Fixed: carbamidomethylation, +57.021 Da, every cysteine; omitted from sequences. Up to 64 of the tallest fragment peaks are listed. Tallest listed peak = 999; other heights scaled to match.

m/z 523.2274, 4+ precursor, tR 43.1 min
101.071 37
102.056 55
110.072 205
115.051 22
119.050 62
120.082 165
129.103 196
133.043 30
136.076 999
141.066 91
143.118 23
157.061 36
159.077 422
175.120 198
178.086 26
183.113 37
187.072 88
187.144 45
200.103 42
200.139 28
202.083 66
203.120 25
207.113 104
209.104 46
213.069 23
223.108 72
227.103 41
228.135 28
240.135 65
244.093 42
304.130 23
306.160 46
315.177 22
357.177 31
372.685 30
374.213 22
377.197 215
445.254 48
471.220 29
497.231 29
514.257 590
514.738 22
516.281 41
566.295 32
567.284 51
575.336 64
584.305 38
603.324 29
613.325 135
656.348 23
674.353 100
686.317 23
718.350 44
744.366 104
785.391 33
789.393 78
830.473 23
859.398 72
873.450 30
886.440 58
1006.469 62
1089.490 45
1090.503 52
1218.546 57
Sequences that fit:
- DAYSNEKEM[Oxidation]FDMVHAMR (confident)
Precursor mass error: +4.9 ppm; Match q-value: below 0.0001; Stretches of unproven order: D1-A2, Y3-M9
Annotated peaks:
101.071 37 ?
102.056 55 imm E
110.072 205 imm H
115.051 22 ?
119.050 62 ?
120.082 165 imm F
129.103 196 ?
133.043 30 ?
136.076 999 imm Y
141.066 91 ?
143.118 23 ?
157.061 36 ?
159.077 422 a2
175.120 198 y1
178.086 26 ?
183.113 37 ?
187.072 88 b2
187.144 45 ?
200.103 42 ?
200.139 28 ?
202.083 66 int SN
203.120 25 ?
207.113 104 ?
209.104 46 int HA
213.069 23 ?
223.108 72 ?
227.103 41 ?
228.135 28 ?
240.135 65 ?
244.093 42 int NE
304.130 23 ?
306.160 46 y2
315.177 22 ?
357.177 31 ?
372.685 30 y6^2
374.213 22 ?
377.197 215 y3
445.254 48 ?
471.220 29 ?
497.231 29 y4-17
514.257 590 y4
514.738 22 ?
516.281 41 ?
566.295 32 ?
567.284 51 ?
575.336 64 ?
584.305 38 ?
603.324 29 ?
613.325 135 y5
656.348 23 ?
674.353 100 ?
686.317 23 ?
718.350 44 ?
744.366 104 y6
785.391 33 ?
789.393 78 ?
830.473 23 ?
859.398 72 y7
873.450 30 ?
886.440 58 ?
1006.469 62 y8
1089.490 45 ?
1090.503 52 ?
1218.546 57 y10-64
Likely also present: QVENLIAQGTAAAQR (3+, m/z 523.95): b2 228.135, b3 357.177, y3 374.213, y4 445.254, b4 471.220, b5 584.305

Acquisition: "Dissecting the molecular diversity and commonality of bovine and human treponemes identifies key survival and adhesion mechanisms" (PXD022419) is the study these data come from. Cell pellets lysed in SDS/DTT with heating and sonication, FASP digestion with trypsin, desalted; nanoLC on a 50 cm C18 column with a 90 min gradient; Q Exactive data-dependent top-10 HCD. Sample conditions: material: cell pellet. Proteins were subjected to digestion with trypsin. Acquisition instrument: Q Exactive.